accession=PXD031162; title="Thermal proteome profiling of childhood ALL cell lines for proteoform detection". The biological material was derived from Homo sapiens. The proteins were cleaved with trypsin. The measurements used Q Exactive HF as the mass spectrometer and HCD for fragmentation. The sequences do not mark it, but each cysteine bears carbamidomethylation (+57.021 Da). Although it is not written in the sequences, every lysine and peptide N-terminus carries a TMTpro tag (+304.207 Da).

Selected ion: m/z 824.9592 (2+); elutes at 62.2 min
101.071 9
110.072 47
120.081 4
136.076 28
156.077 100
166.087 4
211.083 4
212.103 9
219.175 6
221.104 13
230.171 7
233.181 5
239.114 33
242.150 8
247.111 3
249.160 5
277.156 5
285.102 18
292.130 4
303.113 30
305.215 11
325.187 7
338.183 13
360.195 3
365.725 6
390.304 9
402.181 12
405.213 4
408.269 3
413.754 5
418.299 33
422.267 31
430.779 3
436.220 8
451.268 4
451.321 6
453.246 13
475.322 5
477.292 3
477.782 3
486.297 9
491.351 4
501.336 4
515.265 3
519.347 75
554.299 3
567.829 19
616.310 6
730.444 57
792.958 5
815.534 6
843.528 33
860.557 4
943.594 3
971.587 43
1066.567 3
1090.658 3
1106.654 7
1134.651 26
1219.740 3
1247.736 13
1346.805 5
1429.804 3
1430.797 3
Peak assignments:
* 156.077 = y1 +H
* 303.113 = y2 +M(ox)
* 402.181 = y3 +V
* 515.265 = y4 +I
* 616.310 = y10^2
* 418.299 = b1 +L
* 519.347 = b2 +T
* 730.444 = b4 +PN
* 843.528 = b5 +L
* 971.587 = b6 +Q
* 1134.651 = b7 +Y
* 1247.736 = b8 +I
* 1346.805 = b9 +V
* 239.114 = y2-64
* 285.102 = y2-18
* 338.183 = y3-64
* 451.268 = y4-64
* 1066.567 = y9-64
* 501.336 = b2-18
* 390.304 = a1
* 491.351 = a2
* 815.534 = a5
* 943.594 = a6
* 1106.654 = a7
* 1219.740 = a8
* 792.958 = parent-64^2
* 212.103 = int(PN)
* 242.150 = int(LQ)
* 247.111 = int(VM(ox))
* 249.160 = int(YI-28)
* 277.156 = int(YI)
* 292.130 = int(QY)
* 325.187 = int(PNL)
* 360.195 = int(IVM(ox))
* 405.213 = int(LQY)
* 453.246 = int(PNLQ)
* 101.071 = imm Q
* 110.072 = imm H
* 136.076 = imm Y
* 305.215 = tag ion
ID: LTPNLQYIVM(ox)H - 99%
PTMs: oxidation on M10 | Chemical formula: C69[13C]7H122N16[15N]2O20S | Monoisotopic mass: 1647.8979 Da | Precursor error: +3.6 ppm | Intensity explained: 81% | Bonds covered: 9 of 10 | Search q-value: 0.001 | From protein: Rab proteins geranylgeranyltransferase component A 1 (CHM, P24386) | Residues: 329-339 | Specificity: one end was not made by the enzyme